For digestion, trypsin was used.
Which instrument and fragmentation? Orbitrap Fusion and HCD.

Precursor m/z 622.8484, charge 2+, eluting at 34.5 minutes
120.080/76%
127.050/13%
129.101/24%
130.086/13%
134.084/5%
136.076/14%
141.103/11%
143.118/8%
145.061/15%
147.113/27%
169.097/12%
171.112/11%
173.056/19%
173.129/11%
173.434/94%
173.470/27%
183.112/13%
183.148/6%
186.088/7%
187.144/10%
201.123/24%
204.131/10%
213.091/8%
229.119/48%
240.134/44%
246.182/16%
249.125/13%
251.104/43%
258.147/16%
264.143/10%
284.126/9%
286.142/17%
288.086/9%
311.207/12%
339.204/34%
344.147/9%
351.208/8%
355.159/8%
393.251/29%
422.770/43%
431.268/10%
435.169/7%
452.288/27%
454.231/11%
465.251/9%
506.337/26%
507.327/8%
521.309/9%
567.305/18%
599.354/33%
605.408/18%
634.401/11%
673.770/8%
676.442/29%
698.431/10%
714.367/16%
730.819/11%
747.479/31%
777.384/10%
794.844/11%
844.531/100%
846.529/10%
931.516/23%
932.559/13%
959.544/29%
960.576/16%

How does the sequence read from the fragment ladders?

The precursor ion (m/z 622.8484, charge 2+) has a neutral mass of 1243.682 Da.

The y series is read from the C-terminus and starts from water plus a proton (19.018):
y1 147.113: +128.095 = K
y2 246.182: +99.069 = V
y3 393.251: +147.069 = F
y4 506.337: +113.086 = L/I
y5 605.408: +99.071 = V
y6 676.442: +71.034 = A
y7 747.479: +71.037 = A
y8 844.531: +97.052 = P
The whole peptide (MH+) lies 400.16 above the last y ion, matching an unassigned stretch

The b series goes from the N-terminus, and its starting value is a proton (1.007):
b2 173.056: +172.049 = possibly D + G
b3 286.142: +113.086 = L/I

Given the precursor mass, the b ion at 286.142 and the y ion at 844.531 break bonds that are 115.02 apart: D

Partial sequence: <gap 172.049>LDPAAVLFVK. L = Leu or Ile.

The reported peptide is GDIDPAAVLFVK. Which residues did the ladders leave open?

172.049: GD, 172.048 by calculation
The whole peptide comes to 1243.681 Da, against 1243.682 measured.

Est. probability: 99%
Fragment ions: y1 (147.113), y2 (246.182), y3 (393.251), y4 (506.337), y5 (605.408), y6 (676.442), y7 (747.479), y8 (844.531), y8²⁺ (422.770), b2 (173.056), b3 (286.142), y1-H2O (129.101), y1-NH3 (130.086), a2 (145.061), a3 (258.147), internal PAA (240.134), internal DPA (284.126), internal PAAV (339.204), internal DID (344.147), internal AVLF (431.268), internal PAAVL (452.288), internal PAAVLF (599.354), imm(F) (120.080)